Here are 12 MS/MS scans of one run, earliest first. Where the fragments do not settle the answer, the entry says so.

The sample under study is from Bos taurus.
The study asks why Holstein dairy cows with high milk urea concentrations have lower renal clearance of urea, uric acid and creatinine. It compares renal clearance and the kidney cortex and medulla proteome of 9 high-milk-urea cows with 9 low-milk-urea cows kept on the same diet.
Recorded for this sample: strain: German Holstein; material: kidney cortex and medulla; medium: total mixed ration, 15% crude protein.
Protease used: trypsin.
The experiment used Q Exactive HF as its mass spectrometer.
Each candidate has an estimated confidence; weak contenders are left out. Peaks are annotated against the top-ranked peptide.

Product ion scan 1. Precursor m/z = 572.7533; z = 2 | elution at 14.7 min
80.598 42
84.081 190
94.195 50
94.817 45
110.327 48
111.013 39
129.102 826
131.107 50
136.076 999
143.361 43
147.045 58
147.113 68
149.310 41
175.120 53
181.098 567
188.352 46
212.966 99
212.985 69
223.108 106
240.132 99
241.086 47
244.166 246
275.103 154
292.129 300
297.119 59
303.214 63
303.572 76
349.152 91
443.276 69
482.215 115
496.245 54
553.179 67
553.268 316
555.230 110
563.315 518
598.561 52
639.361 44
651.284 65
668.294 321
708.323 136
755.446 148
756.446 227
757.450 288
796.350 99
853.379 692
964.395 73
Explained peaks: 175.120 = y1 | 496.245 = y4 | 553.268 = y5 | 668.294 = y6 | 796.350 = y7 | 853.379 = y8 | 292.129 = b2 | 349.152 = b3 | 651.284 = y6-NH3 | 964.395 = y9-NH3 | 482.215 = y9-H2O++ | 275.103 = b2-NH3 | 136.076 = immonium Y
Peptide: YQGQN[Deamidated]GGYTR - secure

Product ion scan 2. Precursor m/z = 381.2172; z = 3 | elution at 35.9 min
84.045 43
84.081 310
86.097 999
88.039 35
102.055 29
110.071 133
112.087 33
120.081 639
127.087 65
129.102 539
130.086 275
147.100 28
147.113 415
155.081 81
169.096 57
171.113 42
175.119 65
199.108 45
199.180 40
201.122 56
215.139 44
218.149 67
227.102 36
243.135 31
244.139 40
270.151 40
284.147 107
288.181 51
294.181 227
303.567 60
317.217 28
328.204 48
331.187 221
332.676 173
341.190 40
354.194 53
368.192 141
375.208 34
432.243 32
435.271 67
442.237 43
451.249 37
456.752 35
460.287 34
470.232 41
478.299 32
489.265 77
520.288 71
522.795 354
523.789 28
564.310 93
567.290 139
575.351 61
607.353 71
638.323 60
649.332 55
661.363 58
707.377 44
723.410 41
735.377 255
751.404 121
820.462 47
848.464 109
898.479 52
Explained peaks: 147.113 = y1 | 294.181 = y2 | 478.299 = y4 | 575.351 = y5 | 288.181 = y5++ | 522.795 = y9++ | 341.190 = b3 | 567.290 = b5 | 284.147 = b5++ | 332.676 = b6++ | 735.377 = b7 | 368.192 = b7++ | 848.464 = b8 | 129.102 = y1-H2O | 130.086 = y1-NH3 | 489.265 = b9-H2O++ | 820.462 = a8 | 375.208 = prec-H2O+++ | 169.096 = internal PA | 199.108 = internal PE-CO | 227.102 = internal PE | 244.139 = internal SR | 470.232 = internal SRPE | 84.045 = immonium E-H2O | 84.081 = immonium K-NH3 | 86.097 = immonium L/I | 102.055 = immonium E | 112.087 = immonium R-NH3 | 120.081 = immonium F
Peptide: PSRPEPAIFK - secure

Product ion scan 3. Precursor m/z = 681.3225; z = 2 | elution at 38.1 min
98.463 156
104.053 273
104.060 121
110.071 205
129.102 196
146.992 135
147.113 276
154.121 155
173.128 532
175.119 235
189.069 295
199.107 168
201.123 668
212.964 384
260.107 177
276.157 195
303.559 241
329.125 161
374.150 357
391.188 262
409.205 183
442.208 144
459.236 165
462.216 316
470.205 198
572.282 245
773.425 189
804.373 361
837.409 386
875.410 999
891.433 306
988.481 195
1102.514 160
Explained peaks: 147.113 = y1 | 276.157 = y2 | 391.188 = y3 | 462.216 = y4 | 804.373 = y7 | 875.410 = y8 | 988.481 = y9 | 189.069 = b2 | 260.107 = b3 | 374.150 = b4 | 129.102 = y1-H2O | 470.205 = b5-NH3 | 104.053 = immonium M
Peptide: MGANIANEVADEK - secure

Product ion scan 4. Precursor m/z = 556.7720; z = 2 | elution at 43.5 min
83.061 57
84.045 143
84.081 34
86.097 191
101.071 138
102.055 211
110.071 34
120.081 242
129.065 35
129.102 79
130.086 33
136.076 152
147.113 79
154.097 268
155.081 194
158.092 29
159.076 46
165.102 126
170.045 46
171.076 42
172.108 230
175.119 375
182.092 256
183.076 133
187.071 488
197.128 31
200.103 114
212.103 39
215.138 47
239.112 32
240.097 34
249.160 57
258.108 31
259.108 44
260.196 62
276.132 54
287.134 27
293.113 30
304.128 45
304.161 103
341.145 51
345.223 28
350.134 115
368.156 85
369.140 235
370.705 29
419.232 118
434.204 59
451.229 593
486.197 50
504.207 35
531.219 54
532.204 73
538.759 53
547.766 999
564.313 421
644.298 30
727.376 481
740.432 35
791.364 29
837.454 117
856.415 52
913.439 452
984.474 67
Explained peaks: 175.119 = y1 | 304.161 = y2 | 451.229 = y3 | 564.313 = y4 | 727.376 = y5 | 856.415 = y6 | 913.439 = y7 | 984.474 = y8 | 200.103 = b2 | 158.092 = y1-NH3 | 287.134 = y2-NH3 | 434.204 = y3-NH3 | 182.092 = b2-H2O | 183.076 = b2-NH3 | 239.112 = b3-H2O | 240.097 = b3-NH3 | 368.156 = b4-H2O | 369.140 = b4-NH3 | 531.219 = b5-H2O | 532.204 = b5-NH3 | 644.298 = b6-H2O | 791.364 = b7-H2O | 101.071 = a1 | 172.108 = a2 | 547.766 = prec-H2O++ | 129.065 = internal AG | 159.076 = internal GE-CO | 187.071 = internal GE | 258.108 = internal AGE | 293.113 = internal EY | 350.134 = internal GEY | 84.045 = immonium E-H2O | 86.097 = immonium L/I | 102.055 = immonium E | 120.081 = immonium F | 136.076 = immonium Y
Peptide: QAGEYIFER - secure

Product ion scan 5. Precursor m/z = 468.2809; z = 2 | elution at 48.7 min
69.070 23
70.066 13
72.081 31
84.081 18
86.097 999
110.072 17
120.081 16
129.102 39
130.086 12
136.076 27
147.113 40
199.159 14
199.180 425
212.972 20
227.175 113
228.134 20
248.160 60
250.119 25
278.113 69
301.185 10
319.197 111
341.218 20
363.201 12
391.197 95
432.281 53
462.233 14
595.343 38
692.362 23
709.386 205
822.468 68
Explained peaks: 147.113 = y1 | 248.160 = y2 | 319.197 = y3 | 432.281 = y4 | 595.343 = y5 | 709.386 = y6 | 822.468 = y7 | 227.175 = b2 | 341.218 = b3 | 129.102 = y1-H2O | 130.086 = y1-NH3 | 301.185 = y3-H2O | 692.362 = y6-NH3 | 199.180 = a2 | 228.134 = internal LN | 250.119 = internal NY-CO | 278.113 = internal NY | 391.197 = internal LNY | 462.233 = internal NYIA | 84.081 = immonium K-NH3 | 86.097 = immonium L/I | 136.076 = immonium Y
Peptide: ILNYIATK - secure

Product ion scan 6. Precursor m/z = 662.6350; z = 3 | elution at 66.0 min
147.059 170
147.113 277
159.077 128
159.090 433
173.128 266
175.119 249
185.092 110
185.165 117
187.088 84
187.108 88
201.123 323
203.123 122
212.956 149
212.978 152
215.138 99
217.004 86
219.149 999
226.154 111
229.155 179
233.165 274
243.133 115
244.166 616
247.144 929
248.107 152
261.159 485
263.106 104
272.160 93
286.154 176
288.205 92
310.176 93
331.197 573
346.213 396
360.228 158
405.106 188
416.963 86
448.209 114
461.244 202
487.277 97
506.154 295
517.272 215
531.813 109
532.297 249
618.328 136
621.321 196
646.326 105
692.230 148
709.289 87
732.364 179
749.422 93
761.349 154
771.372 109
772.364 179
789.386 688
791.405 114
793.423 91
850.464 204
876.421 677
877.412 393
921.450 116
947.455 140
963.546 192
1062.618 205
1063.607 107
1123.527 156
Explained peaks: 147.113 = y1 | 244.166 = y2 | 331.197 = y3 | 517.272 = y4 | 618.328 = y5 | 732.364 = y6 | 789.386 = y7 | 876.421 = y8 | 947.455 = y9 | 247.144 = b2 | 346.213 = b3 | 532.297 = b4 | 226.154 = y2-H2O | 771.372 = y7-H2O | 772.364 = y7-NH3 | 219.149 = a2 | 159.077 = internal AS | 185.092 = internal SP | 286.154 = internal VW | 405.106 = internal C[Propionamide]DD | 506.154 = internal TC[Propionamide]DD | 159.090 = immonium W
Peptide: VFVWTC[Propionamide]DDASGNTWSPK via the M+2 peak - secure

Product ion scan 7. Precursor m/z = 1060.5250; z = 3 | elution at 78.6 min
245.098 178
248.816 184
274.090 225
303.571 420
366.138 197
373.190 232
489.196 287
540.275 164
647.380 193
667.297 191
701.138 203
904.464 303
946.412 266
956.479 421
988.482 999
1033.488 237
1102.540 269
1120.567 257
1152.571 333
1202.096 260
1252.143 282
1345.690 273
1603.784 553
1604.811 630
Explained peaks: 904.464 = y8 | 1603.784 = y15 | 988.482 = y18++ | 1102.540 = y20++ | 1252.143 = y23++ | 489.196 = b5 | 373.190 = internal PM[Oxidation]K
Peptide: ADSNTWTVVLDPM[Oxidation]KPGGPYEVMAQQTLGR via the M+2 peak - uncertain

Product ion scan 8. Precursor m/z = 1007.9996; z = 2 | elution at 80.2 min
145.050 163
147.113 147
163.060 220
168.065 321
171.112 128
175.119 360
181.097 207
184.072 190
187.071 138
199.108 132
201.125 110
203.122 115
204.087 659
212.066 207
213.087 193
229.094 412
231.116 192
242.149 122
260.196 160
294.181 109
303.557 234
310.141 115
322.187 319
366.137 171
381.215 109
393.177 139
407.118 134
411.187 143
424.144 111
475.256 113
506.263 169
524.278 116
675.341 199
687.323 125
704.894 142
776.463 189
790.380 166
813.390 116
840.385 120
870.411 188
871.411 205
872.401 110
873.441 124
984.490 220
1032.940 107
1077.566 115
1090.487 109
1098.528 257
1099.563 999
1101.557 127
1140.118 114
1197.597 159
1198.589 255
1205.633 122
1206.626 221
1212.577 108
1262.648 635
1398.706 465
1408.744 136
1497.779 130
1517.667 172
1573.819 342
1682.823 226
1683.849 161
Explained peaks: 147.113 = y1 | 260.196 = y2 | 675.341 = y5 | 790.380 = y6 | 1099.563 = y9 | 1262.648 = y10 | 1573.819 = y13 | 229.094 = b2 | 212.066 = b2-NH3 | 424.144 = b4-NH3 | 1206.626 = b11-H2O | 310.141 = internal PDP | 411.187 = internal PDPT | 475.256 = internal PTIY
Peptide: NNPDPTIYPVLDWNDIK via the M+1 peak - secure

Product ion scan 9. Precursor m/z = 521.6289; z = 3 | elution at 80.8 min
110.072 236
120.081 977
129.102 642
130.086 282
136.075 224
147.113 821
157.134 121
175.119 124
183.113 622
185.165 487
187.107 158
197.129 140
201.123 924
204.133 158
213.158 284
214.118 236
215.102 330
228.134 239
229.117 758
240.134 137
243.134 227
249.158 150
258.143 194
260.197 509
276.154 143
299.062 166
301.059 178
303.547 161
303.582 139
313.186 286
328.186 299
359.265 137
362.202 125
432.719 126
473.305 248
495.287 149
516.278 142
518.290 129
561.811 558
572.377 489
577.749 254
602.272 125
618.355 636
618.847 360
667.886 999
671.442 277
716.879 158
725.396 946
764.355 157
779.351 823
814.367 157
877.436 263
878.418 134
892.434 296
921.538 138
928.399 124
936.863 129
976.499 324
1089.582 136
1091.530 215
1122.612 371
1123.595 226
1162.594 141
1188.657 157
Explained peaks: 147.113 = y1 | 260.197 = y2 | 359.265 = y3 | 473.305 = y4 | 572.377 = y5 | 671.442 = y6 | 921.538 = y8 | 518.290 = y9++ | 1122.612 = y10 | 561.811 = y10++ | 618.355 = y11++ | 667.886 = y12++ | 725.396 = y13++ | 229.117 = b2 | 328.186 = b3 | 779.351 = b7 | 892.434 = b8 | 129.102 = y1-H2O | 130.086 = y1-NH3 | 716.879 = y13-NH3++ | 201.123 = a2 | 185.165 = internal VL-CO | 187.107 = internal DV-CO | 213.158 = internal VL | 214.118 = internal VN | 215.102 = internal DV | 313.186 = internal VVN
Peptide: LDVLSNDLVVNVLK + a sodium ion in place of a proton (+21.982 Da) (site open) - probable

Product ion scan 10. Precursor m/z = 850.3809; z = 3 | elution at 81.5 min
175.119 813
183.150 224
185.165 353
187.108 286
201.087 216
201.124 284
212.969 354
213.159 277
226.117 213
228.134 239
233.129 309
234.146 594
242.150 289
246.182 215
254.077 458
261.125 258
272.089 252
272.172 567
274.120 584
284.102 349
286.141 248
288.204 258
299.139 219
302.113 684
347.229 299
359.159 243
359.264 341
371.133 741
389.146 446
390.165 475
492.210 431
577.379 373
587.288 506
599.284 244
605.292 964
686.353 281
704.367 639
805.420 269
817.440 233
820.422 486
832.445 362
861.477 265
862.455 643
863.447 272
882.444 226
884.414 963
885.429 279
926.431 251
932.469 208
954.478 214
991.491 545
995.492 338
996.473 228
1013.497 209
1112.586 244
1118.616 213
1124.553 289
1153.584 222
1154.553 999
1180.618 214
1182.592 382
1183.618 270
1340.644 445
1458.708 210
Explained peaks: 884.414 = y8 | 1182.592 = y11 | 302.113 = b2 | 389.146 = b3 | 820.422 = y8-CH4SO | 284.102 = b2-H2O | 371.133 = b3-H2O | 274.120 = a2
Peptide: DWSFPYEYNYGLQGGM[Oxidation]SFLEK via the M+2 peak - uncertain

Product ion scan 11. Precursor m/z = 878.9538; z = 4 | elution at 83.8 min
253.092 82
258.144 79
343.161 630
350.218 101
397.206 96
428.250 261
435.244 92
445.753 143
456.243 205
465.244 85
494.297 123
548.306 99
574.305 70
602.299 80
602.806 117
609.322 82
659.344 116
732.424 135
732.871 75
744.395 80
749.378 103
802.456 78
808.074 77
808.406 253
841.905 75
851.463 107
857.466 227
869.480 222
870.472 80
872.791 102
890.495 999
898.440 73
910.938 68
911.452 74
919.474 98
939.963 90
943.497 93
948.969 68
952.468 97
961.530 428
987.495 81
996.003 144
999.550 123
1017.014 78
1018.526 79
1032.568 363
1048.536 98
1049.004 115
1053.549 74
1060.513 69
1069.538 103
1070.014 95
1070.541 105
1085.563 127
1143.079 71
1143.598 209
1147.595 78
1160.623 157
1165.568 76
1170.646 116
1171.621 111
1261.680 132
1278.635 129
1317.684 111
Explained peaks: 494.297 = y4 | 609.322 = y5 | 890.495 = y8 | 445.753 = y8++ | 961.530 = y9 | 1032.568 = y10 | 1160.623 = y11 | 1261.680 = y12 | 1053.549 = y20++ | 343.161 = b3 | 456.243 = b4 | 910.938 = b16++ | 996.003 = b18++ | 1143.598 = y11-NH3 | 987.495 = b18-NH3++ | 1060.513 = b19-H2O++ | 428.250 = a4 | 258.144 = internal SLG | 397.206 = internal PALD | 465.244 = internal HIDV
Peptide: LDNLPQFC[Propionamide]GPHIDVISLGM[Oxidation]LTQAAPALDFSLK via the M+1 peak - probable

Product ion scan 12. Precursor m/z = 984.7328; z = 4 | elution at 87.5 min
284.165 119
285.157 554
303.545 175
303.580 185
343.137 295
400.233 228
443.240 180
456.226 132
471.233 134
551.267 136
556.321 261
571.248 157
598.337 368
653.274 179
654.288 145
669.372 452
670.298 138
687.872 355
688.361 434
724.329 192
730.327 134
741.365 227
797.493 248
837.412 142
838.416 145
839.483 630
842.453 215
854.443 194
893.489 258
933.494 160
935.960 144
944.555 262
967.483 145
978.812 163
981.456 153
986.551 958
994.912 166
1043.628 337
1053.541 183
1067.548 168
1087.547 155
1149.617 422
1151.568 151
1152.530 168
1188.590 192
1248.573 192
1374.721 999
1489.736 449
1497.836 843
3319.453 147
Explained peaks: 598.337 = y4 | 669.372 = y5 | 839.483 = y7 | 986.551 = y8 | 1149.617 = y9 | 1374.721 = y11 | 687.872 = y11++ | 1489.736 = y12 | 343.137 = b3 | 456.226 = b4 | 571.248 = b5 | 741.365 = b7 | 854.443 = b8 | 724.329 = b7-NH3 | 837.412 = b8-NH3 | 838.416 = b8-NH3 iso1
Peptide: NNNIDVAIESIENM[Oxidation]LTSENQTVDPQYFGLAYLFR via the M+1 peak - favoured; or NNNIDVAIESIEN[Deamidated]M[Oxidation]LTSENQTVDPQYFGLAYLFR - outside chance; or NNNIDVAIESIENM[Oxidation]LTSEN[Deamidated]QTVDPQYFGLAYLFR - outside chance
The extra dalton could be deamidation or an isotope peak.